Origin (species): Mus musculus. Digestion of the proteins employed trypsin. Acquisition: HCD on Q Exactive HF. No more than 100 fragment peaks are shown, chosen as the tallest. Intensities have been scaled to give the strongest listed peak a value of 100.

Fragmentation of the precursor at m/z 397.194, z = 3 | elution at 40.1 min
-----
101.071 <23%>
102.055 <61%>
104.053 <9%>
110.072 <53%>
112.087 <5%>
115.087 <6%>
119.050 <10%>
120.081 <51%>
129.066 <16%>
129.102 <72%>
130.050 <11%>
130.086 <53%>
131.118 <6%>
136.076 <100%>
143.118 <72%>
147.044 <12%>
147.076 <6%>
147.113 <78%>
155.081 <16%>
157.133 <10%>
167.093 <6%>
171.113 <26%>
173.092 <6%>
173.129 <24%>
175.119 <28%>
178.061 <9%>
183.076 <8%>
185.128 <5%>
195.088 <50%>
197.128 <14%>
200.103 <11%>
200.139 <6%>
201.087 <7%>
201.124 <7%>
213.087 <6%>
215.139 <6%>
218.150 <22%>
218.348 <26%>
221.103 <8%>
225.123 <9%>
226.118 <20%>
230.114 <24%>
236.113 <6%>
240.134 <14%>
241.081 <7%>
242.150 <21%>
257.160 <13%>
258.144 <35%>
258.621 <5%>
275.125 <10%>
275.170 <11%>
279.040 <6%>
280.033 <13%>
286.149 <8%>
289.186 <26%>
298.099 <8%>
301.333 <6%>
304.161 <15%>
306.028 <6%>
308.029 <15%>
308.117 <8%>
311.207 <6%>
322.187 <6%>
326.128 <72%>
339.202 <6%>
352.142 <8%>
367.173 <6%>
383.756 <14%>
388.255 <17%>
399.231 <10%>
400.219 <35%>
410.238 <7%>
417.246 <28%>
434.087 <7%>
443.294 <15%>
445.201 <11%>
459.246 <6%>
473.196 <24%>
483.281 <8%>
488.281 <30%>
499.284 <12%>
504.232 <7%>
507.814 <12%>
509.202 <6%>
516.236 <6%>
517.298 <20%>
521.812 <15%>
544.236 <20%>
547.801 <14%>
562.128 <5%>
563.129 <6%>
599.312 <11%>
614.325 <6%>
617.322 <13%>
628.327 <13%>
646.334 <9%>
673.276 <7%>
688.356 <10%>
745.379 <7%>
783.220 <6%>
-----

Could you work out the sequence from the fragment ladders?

A neutral mass of 1188.560 Da follows from the precursor at m/z 397.194 with charge 3+.

y series, C-terminal residue first, counted from water plus a proton (19.018):
y1 147.113: +128.095 = K
y2 275.170: +128.057 = Q
y3 388.255: +113.085 = L/I
y4 517.298: +129.043 = E
y5 646.334: +129.036 = E
What remains between the final y ion and the whole peptide (MH+)? 543.23 = a stretch that the mass alone does not identify

Starting from a proton (1.007), the b series reads from the N-terminus:
b2 195.088: +194.081 = a gap, perhaps G + H
b3 326.128: +131.040 = M
b4 473.196: +147.068 = F
b5 544.236: +71.040 = A
b6 673.276: +129.040 = E

Combined: <gap 194.081>MFAEELQK. These steps give only the mass of each gap. Mass does not tell L from I, so L stands for either.

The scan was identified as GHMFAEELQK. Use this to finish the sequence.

194.081: GH, 194.080 by calculation
Calculated mass 1188.560 Da; observed 1188.560 Da.

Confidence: 99%
Peaks accounted for: y(1) = 147.113, y(1)-18 = 129.102, b(3) = 326.128, E immonium = 102.055, H immonium = 110.072, y(1)-17 = 130.086, F immonium = 120.081, b(2) = 195.088, y(2)-17 = 258.144, b(4) = 473.196, Q immonium = 101.071, y(4) = 517.298, b(5) = 544.236, y(3) = 388.255, y(5)-18 = 628.327, y(2)-18 = 257.160, y(4)-18 = 499.284, y(2) = 275.170, a(4) = 445.201, M immonium = 104.053, y(5) = 646.334, b(3)-18 = 308.117, b(6) = 673.276, a(2) = 167.093, a(5) = 516.236